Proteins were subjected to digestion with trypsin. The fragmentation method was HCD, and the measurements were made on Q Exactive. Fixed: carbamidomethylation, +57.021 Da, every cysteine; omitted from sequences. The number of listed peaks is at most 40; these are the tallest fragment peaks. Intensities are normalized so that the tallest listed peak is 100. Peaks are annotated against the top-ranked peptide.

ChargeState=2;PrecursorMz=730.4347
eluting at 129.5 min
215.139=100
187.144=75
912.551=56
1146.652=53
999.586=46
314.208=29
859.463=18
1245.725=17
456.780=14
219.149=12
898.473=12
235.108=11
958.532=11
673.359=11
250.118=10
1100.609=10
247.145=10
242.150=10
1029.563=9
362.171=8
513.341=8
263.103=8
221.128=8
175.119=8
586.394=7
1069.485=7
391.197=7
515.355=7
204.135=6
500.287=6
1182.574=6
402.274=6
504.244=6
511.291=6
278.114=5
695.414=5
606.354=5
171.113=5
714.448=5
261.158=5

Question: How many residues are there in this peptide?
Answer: Residue count: 14.

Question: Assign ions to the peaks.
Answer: 402.274 (y4), 515.355 (y5 +L), 586.394 (y6 +A), 714.448 (y7 +Q), 912.551 (y9 +PT), 456.780 (y9++), 999.586 (y10 +S), 1146.652 (y11 +F), 1245.725 (y12 +V), 215.139 (b2 +TL), 314.208 (b3 +V), 187.144 (a2), 219.149 (int. VF-CO), 235.108 (int. FS), 247.145 (int. VF), 511.291 (int. PTQAL)

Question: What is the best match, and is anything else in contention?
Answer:
1. TLVFSPTQALLAAK 90%